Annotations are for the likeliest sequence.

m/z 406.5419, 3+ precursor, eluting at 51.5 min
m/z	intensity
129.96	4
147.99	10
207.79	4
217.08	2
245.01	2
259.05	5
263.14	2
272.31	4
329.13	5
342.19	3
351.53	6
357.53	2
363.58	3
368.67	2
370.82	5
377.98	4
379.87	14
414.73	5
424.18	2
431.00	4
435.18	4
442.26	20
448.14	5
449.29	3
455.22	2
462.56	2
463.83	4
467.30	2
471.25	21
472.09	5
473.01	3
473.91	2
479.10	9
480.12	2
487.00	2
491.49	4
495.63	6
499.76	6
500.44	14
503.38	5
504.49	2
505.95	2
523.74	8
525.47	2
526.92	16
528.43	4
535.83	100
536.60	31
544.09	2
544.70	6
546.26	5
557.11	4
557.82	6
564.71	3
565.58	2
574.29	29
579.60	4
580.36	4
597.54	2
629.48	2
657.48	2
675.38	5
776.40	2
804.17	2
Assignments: y1 = 147.99, y2-H2O = 259.05, b3 = 329.13, y6-H2O²⁺ = 379.87, b7²⁺ = 414.73, b4-H2O = 424.18, b4 = 442.26, b8²⁺ = 471.25, b9-H2O²⁺ = 526.92, b9²⁺ = 535.83, y4 = 546.26, y5 = 675.38, y6 = 776.40
Rank 1: RDGITERLEE
How sure: very strong, 99%
Mods: none | Molecular formula: C49H84N16O20 | Mass error: -0.7 ppm | Matched intensity: 46% | Bonds covered: 7 of 9

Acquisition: Species sampled: Schizosaccharomyces pombe OY26. Experimental condition: strain: oy26; material: whole cell lysate; extract: in-gel digest with GluC. Digestion was done with Glu-C. These are CID spectra acquired on LTQ Orbitrap Elite. Fragment tolerance: 0.5 m/z.